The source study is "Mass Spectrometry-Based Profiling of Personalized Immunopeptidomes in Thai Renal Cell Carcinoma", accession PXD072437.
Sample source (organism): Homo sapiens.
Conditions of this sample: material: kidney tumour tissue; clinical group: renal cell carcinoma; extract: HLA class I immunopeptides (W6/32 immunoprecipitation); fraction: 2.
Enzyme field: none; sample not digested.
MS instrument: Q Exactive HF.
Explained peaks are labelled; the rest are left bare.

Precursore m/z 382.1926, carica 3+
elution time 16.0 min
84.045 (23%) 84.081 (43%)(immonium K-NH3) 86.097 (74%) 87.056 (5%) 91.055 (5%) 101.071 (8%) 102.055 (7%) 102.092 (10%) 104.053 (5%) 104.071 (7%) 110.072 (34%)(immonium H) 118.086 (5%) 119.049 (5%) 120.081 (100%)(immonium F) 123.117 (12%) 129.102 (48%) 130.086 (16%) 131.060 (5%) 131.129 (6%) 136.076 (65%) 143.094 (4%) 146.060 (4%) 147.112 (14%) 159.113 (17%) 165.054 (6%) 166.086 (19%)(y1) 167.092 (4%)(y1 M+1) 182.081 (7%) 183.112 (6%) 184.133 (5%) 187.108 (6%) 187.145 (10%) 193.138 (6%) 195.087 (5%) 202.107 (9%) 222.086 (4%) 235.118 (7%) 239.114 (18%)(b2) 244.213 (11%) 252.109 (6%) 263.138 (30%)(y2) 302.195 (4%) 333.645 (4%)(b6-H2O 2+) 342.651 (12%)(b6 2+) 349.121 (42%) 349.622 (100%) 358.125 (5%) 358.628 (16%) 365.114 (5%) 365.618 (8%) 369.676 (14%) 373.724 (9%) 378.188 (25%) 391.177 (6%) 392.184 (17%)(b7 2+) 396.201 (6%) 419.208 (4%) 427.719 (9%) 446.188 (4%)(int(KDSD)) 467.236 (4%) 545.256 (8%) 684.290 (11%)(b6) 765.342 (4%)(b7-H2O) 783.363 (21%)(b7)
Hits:
1) THKDSDVVPF (confidence 99%)
Modified residues: none
Theoretical neutral mass: 1143.5560 Da
Mass error: -0.1 ppm
Intensity explained: 31%
Protein: SH3 and multiple ankyrin repeat domains protein 3 (SHANK3, Q9BYB0)
Location: 412-421
Organism: Homo sapiens